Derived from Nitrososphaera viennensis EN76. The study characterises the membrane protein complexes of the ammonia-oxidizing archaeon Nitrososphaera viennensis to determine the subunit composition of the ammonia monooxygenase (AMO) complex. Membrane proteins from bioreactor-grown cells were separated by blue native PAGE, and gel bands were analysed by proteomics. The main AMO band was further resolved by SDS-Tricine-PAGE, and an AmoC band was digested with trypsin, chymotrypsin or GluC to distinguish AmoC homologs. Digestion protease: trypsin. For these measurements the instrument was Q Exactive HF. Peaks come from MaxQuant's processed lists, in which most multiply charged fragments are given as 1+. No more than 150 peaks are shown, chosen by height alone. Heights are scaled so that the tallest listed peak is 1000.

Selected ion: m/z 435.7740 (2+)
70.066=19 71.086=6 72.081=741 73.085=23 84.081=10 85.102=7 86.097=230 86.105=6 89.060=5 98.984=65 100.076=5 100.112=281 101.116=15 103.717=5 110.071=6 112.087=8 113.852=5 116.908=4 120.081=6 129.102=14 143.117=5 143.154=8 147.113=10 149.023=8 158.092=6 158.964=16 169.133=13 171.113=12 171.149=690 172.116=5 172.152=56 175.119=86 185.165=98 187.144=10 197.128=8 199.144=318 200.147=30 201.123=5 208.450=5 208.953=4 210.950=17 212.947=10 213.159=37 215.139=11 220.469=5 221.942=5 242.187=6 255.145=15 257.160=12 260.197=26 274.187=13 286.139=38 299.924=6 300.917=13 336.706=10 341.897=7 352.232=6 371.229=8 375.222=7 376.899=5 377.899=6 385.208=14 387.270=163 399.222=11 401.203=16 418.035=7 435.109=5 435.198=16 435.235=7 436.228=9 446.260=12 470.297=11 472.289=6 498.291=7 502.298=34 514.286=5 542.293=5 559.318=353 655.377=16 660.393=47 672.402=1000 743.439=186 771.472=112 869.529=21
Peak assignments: 672.402 y6; 72.081 V immonium; 171.149 a2; 559.318 y5; 199.144 b2; 86.097 L/I immonium; 387.270 y3; 771.472 y7; 185.165 int(VL-CO); 175.119 y1; 172.152 a2 M+1; 286.139 int(LGD); 213.159 int(VL); 502.298 y4; 200.147 b2 M+1; 73.085 V immonium M+1; 655.377 y6-NH3; 385.208 int(VLGD); 274.187 y2; 257.160 y2-NH3; 171.113 int(LG); 399.222 int(LGDL); 336.706 y6²⁺; 112.087 R-NH3 immonium; 158.092 y1-NH3; 542.293 y5-NH3; 143.117 int(LG-CO)
Match: VVLGDLVR
Chance of being right: 0.99
Mods: none | Precursor error: -0.0 ppm | Bonds covered: 7 of 7 | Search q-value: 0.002 | Protein: Uncharacterized protein (NVIE_017570, A0A060HLC3) | Position in protein: 263-270 | Species: Nitrososphaera viennensis | Stretches of unproven order: none